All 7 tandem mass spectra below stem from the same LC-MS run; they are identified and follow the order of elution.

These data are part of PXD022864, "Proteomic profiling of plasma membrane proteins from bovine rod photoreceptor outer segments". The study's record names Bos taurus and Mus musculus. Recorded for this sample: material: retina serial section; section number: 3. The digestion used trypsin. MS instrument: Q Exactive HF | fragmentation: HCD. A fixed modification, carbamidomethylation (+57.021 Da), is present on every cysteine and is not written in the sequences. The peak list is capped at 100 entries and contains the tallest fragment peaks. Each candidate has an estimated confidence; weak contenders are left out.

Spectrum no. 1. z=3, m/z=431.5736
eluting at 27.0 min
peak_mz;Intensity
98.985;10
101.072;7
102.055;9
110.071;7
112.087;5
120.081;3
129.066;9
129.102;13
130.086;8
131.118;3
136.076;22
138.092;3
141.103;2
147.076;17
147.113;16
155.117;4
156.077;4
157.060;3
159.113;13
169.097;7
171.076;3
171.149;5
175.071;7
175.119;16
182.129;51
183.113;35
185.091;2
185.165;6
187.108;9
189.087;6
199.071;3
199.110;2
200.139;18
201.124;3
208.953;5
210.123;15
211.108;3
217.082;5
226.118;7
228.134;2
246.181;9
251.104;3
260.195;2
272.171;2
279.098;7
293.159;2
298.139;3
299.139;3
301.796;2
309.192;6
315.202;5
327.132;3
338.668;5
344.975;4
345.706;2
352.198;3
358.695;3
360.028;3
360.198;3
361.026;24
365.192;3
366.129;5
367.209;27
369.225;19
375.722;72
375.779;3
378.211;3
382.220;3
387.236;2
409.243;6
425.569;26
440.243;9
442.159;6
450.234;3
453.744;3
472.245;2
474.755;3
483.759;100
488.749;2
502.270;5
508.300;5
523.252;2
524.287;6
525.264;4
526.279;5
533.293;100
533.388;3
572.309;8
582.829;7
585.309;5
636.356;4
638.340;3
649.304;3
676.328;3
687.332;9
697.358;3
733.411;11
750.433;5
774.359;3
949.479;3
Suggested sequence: QVVSEPQRPPR - 0.99
Error: -0.5 ppm
Peak assignments:
mz,ion
101.072,a1
102.055,Imm-E
112.087,Imm-R-NH3
159.113,int VS-CO
169.097,int VS-H2O
175.119,y1
187.108,int VS
189.087,int SE-CO
199.071,int SE-H2O
200.139,a2
210.123,b2-H2O
211.108,b2-NH3
217.082,int SE
226.118,int PQ
228.134,b2
272.171,y2
309.192,b3-H2O
352.198,y3-NH3
367.209,y6-NH3 2+
369.225,y3
375.722,y6 2+
382.220,int PQR
425.569,precursor-H2O 3+
440.243,y7 2+
453.744,b8-H2O 2+
474.755,y8-H2O 2+
483.759,y8 2+
502.270,b9-H2O 2+
508.300,y4-NH3
524.287,y9-H2O 2+
525.264,b5-H2O
533.293,y9 2+
582.829,y10 2+
636.356,y5-NH3
733.411,y6-NH3
750.433,y6
949.479,y8-NH3

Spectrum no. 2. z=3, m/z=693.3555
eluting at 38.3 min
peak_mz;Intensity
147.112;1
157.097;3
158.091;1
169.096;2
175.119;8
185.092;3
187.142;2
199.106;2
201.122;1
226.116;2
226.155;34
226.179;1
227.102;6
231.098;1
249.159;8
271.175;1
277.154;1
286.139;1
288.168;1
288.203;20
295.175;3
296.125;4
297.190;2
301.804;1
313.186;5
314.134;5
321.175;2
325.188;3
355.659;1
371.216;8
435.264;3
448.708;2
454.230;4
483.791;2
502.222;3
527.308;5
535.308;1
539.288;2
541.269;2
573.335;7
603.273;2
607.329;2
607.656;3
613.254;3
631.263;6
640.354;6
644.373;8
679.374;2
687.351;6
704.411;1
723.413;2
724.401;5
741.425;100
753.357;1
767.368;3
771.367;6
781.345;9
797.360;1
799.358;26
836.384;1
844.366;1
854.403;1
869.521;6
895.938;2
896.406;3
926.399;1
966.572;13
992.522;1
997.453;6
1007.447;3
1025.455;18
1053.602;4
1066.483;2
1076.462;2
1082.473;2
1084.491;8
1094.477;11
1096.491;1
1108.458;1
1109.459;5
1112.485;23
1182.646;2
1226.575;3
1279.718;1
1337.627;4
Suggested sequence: EESREPAPESPKPAGVEIR - 0.99
Error: +0.3 ppm
Peak assignments:
mz,ion
157.097,int GV
158.091,y1-NH3
169.096,int PA
175.119,y1
185.092,int SP
199.106,int EP-CO
226.116,int PAG
226.155,int PK
227.102,int EP
231.098,a2
271.175,y2-NH3
286.139,int GVE
288.203,y2
295.175,int SPK-H2O
296.125,int PES-H2O
297.190,int KPA
313.186,int SPK
314.134,int PES
325.188,int PAGV
355.659,b6-H2O 2+
371.216,y7 2+
435.264,y8 2+
448.708,b8 2+
454.230,int PAGVE
483.791,y9 2+
502.222,b4
527.308,y10 2+
573.335,y5
603.273,a5
607.329,y17 3+
613.254,b5-H2O
631.263,b5
640.354,y12 2+
644.373,y6
687.351,precursor-H2O 3+
723.413,y7-H2O
724.401,y14 2+
741.425,y7
753.357,b14 2+
771.367,a7
781.345,b7-H2O
799.358,b7
869.521,y8
895.938,b17 2+
896.406,b8
966.572,y9
997.453,a9
1007.447,b9-H2O
1025.455,b9
1053.602,y10
1084.491,a10
1094.477,b10-H2O
1112.485,b10
1182.646,y11
1337.627,b12

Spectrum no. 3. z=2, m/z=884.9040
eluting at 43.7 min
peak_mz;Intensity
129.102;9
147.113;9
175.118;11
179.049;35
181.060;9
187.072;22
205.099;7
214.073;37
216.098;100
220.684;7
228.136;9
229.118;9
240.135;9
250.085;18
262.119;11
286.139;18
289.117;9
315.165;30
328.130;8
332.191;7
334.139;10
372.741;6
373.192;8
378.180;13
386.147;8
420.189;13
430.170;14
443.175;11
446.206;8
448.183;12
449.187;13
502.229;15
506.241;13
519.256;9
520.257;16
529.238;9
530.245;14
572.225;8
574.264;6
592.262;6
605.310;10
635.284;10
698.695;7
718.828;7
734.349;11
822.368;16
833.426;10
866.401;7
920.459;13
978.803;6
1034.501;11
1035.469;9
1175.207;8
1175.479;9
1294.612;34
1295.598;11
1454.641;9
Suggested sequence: SQVCPYNSVEVQCAK - 0.99
Error: +0.8 ppm
Peak assignments:
mz,ion
129.102,y1-H2O
147.113,y1
216.098,b2
315.165,b3
378.180,y3
506.241,y4
605.310,y5
718.828,y12-H2O 2+
734.349,y6
833.426,y7
920.459,y8
1034.501,y9
1035.469,b9
1294.612,y11
1454.641,y12

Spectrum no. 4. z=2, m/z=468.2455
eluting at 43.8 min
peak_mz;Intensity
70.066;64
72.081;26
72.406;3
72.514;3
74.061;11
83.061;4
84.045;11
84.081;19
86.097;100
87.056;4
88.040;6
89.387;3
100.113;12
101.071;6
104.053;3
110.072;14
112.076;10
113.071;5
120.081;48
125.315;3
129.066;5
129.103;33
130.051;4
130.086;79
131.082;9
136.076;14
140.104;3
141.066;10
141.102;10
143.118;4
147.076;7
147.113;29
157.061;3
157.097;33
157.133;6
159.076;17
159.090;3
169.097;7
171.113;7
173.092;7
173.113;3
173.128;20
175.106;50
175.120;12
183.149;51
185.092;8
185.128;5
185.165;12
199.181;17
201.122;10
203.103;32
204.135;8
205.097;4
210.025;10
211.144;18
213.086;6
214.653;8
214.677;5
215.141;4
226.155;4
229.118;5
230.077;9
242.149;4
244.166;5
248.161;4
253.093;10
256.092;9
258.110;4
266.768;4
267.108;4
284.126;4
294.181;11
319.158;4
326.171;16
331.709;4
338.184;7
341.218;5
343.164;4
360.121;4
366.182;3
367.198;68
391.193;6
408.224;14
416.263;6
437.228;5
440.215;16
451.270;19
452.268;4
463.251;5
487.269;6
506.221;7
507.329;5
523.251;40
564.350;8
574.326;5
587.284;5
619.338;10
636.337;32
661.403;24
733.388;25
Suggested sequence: TTPIDNFK - 0.99
Error: +0.5 ppm
Peak assignments:
mz,ion
70.066,Imm-P
74.061,a1
84.081,Imm-K-NH3
86.097,Imm-L/I
87.056,Imm-N
88.040,Imm-D
120.081,Imm-F
129.103,y1-H2O
130.086,y1-NH3
147.113,y1
175.106,a2
183.149,int PI-CO
185.092,b2-H2O
201.122,int ID-CO
203.103,b2
211.144,int PI
229.118,int ID
230.077,int DN
294.181,y2
326.171,int PID
343.164,int IDN
367.198,y6 2+
408.224,y3
440.215,int PIDN
506.221,y4-NH3
523.251,y4
587.284,int PIDNF
636.337,y5
733.388,y6

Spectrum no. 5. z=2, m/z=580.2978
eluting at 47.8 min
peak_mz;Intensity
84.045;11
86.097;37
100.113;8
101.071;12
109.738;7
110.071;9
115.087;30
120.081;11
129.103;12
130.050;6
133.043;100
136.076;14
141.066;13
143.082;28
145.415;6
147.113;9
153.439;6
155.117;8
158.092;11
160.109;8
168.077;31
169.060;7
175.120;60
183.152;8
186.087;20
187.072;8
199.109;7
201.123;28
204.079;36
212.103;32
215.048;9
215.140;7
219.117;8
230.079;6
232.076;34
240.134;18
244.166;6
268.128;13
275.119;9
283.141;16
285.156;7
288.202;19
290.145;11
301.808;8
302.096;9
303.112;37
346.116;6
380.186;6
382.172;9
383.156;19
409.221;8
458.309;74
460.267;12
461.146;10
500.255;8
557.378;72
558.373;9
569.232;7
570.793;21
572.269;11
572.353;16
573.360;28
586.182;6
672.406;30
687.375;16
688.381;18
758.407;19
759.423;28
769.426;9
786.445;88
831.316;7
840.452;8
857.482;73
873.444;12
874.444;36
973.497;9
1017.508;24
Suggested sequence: AACANDVGLLR - 0.99
Error: -0.4 ppm
Peak assignments:
mz,ion
86.097,Imm-L/I
115.087,a2
133.043,Imm-C(cam)
143.082,b2
158.092,y1-NH3
175.120,y1
186.087,int AN
204.079,int AC-CO
230.079,int ND
232.076,int AC
275.119,a3
288.202,y2
303.112,b3
346.116,int CAN
458.309,y4
461.146,int CAND
500.255,y9-H2O 2+
557.378,y5
586.182,b6-NH3
672.406,y6
769.426,y7-NH3
786.445,y7
840.452,y8-NH3
857.482,y8
1017.508,y9

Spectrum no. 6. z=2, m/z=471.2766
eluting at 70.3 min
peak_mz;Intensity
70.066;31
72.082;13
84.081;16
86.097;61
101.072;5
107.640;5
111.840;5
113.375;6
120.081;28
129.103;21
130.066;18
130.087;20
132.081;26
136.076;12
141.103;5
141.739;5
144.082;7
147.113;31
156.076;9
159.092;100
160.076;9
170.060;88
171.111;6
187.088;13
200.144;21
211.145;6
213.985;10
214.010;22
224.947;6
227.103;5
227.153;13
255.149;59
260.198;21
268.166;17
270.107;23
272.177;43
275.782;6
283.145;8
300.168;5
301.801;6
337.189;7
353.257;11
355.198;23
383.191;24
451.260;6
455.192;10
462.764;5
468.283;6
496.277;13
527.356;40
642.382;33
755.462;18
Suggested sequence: WLDGPLIK - 0.99
Error: +0.5 ppm
Peak assignments:
mz,ion
70.066,Imm-P
84.081,Imm-K-NH3
86.097,Imm-L/I
129.103,y1-H2O
130.087,y1-NH3
147.113,y1
159.092,Imm-W
211.145,int PL
227.153,y4-NH3 2+
260.198,y2
268.166,int GPL
270.107,int DGP
272.177,a2
300.168,b2
383.191,int LDGP
462.764,precursor-NH3 2+
527.356,y5
642.382,y6
755.462,y7

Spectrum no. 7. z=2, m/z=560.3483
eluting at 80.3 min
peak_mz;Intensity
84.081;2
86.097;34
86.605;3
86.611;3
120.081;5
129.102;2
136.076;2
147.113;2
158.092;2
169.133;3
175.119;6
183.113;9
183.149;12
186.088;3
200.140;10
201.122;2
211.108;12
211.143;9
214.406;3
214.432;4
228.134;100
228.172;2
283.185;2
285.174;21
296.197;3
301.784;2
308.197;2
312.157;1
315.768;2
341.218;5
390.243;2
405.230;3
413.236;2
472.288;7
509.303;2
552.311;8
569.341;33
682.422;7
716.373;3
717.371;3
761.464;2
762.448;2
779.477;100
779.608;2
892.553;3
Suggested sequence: LNIPLPPISR - 0.99
Error: +0.8 ppm
Peak assignments:
mz,ion
86.097,Imm-L/I
158.092,y1-NH3
175.119,y1
183.113,int IS-H2O
183.149,int IP-CO
200.140,a2
201.122,int IS
211.108,b2-NH3
211.143,int IP
228.134,b2
285.174,y5 2+
308.197,int PLP
341.218,b3
390.243,y7 2+
472.288,y4
552.311,y5-NH3
569.341,y5
682.422,y6
761.464,y7-H2O
762.448,y7-NH3
779.477,y7